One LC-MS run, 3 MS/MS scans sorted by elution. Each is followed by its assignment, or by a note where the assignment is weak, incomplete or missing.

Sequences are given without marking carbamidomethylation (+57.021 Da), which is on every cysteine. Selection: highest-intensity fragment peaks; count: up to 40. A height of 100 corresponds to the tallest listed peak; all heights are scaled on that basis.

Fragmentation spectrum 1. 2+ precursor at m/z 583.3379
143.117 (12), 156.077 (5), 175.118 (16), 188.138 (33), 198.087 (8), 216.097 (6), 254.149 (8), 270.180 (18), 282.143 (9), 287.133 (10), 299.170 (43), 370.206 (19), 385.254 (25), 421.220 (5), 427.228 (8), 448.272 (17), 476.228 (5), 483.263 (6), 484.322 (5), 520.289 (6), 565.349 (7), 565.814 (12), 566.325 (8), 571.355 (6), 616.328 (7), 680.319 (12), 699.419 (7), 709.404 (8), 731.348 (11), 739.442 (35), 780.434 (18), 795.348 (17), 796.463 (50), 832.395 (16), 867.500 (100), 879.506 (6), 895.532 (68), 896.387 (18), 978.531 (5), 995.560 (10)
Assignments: 175.12 -> y1 +R, 385.25 -> y3 +PL, 484.32 -> y4 +V, 571.36 -> y5 +S, 739.44 -> y7 +PA, 796.46 -> y8 +G, 867.50 -> y9 +A, 995.56 -> y10 +Q, 299.17 -> b2 +(ac)-KQ, 370.21 -> b3 +A, 427.23 -> b4 +G, 978.53 -> y10-NH3, 282.14 -> b2-NH3, 143.12 -> a1
Shortlist: {"(ac)-KQAGPASVPLR": 0.95}

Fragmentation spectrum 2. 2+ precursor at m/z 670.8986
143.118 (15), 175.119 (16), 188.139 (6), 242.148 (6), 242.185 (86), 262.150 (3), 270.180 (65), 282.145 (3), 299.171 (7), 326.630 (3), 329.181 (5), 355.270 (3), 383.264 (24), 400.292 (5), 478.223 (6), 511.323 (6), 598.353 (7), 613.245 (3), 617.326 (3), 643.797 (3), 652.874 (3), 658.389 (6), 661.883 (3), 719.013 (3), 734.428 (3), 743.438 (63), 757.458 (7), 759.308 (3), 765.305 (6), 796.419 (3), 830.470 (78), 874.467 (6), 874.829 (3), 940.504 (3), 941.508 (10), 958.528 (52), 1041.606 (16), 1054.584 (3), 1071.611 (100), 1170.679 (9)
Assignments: 175.12 -> y1 +R, 743.44 -> y7, 830.47 -> y8 +S, 958.53 -> y9 +Q, 1071.61 -> y10 +L, 1170.68 -> y11 +V, 270.18 -> b2 +(ac)-KV, 383.26 -> b3 +L, 511.32 -> b4 +Q, 598.35 -> b5 +S, 941.51 -> y9-NH3, 1054.58 -> y10-NH3, 143.12 -> a1, 242.19 -> a2, 355.27 -> a3, 242.15 -> int(LQ), 329.18 -> int(LQS)
Shortlist: {"(ac)-KVLQSPATTVVR": 0.75, "K(ac)VLQSPATTVVR": 0.20}

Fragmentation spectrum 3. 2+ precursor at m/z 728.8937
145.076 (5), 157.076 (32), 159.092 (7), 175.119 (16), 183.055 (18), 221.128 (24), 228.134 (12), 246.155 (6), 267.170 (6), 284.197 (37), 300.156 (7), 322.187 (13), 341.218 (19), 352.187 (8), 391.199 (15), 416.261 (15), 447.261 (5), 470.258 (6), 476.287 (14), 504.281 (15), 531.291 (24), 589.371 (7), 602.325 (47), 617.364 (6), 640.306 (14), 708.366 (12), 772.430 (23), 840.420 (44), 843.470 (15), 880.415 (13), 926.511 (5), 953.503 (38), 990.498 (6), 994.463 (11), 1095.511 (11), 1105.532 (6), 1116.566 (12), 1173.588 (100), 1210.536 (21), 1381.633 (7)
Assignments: 175.12 -> y1 +R, 246.16 -> y2 +A, 640.31 -> y6, 840.42 -> y8 +IS, 953.50 -> y9 +L, 1116.57 -> y10 +Y, 1173.59 -> y11 +G, 284.20 -> b2 +(ac)-LK, 341.22 -> b3 +G, 504.28 -> b4 +Y, 617.36 -> b5 +L, 267.17 -> b2-NH3, 476.29 -> a4, 589.37 -> a5, 447.26 -> int(GYLI)
Shortlist: {"(ac)-LKGYLISGSSYAR": 0.99}

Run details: Source species: Homo sapiens. A COFRADIC protocol is applied to enrich ubiquitinated peptides from a native human Jurkat cell lysate and map endogenous ubiquitination sites without tagged ubiquitin or remnant antibodies. A single lysate was processed and its COFRADIC fractions were analysed separately by LC-MS/MS. Protein amino groups acetylated, ubiquitin removed by USP2 catalytic core, freed lysine amines chemically tagged; ubiquitinated peptides isolated by COFRADIC fractionation; LC-MS/MS on Q Exactive. The sample: run type: fraction series; strain: Jurkat; material: cell lysate; extract: ubiquitinated peptides (COFRADIC enrichment); method: Q Exactive. Proteolytic enzyme: trypsin. Spectra were acquired by HCD fragmentation.